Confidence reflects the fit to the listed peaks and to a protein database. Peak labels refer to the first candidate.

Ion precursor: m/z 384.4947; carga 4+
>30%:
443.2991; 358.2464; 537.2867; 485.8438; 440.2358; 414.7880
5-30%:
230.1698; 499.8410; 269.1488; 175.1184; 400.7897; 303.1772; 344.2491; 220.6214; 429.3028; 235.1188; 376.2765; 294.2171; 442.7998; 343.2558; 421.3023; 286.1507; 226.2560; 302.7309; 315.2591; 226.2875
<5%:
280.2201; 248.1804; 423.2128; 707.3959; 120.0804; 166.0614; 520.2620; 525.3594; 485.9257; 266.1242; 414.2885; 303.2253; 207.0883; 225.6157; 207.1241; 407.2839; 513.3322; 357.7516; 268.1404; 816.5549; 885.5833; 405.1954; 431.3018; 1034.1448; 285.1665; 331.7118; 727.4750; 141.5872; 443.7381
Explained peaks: 175.1184 y1 +R; 303.1772 y2 +Q; 440.2358 y3 +H; 220.6214 y3^2; 537.2867 y4 +P; 269.1488 y4^2; 707.3959 y6 +GL; 294.2171 b1^2 +(+229.16)-K(+229.16); 358.2464 b2^2 +Q; 414.7880 b3^2 +L; 885.5833 b4 +G; 443.2991 b4^2; 499.8410 b5^2 +L; 285.1665 y2-H2O; 286.1507 y2-NH3; 423.2128 y3-NH3; 520.2620 y4-NH3; 207.1241 int. PH-CO; 235.1188 int. PH; 266.1242 int. HQ; 230.1698 intact tag
Match: (+229.16)-K(+229.16)QLGLPHQR
Posterior probability: 99%
Molecular formula: C63[13C]8H121N19[15N]2O16
Calculated mass: 1533.9509 Da
Precursor mass error: -0.8 ppm
Matched intensity: 67%
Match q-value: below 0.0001
Source protein: Probable ATP-dependent RNA helicase DDX27 (DDX27, Q96GQ7)
Neutral mass: 1533.950 Da
Residues the ladder does not order: none

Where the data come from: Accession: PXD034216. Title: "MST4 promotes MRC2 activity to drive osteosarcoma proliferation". Organism of origin: Homo sapiens. Experimental condition: strain: SaOS-2; material: osteosarcoma cells; tmt mix: MST4 overexpression and empty vector control, three replicates each. Proteins were cut into peptides with trypsin. The peptide ions were fragmented by HCD; the mass spectrometer was Orbitrap Fusion.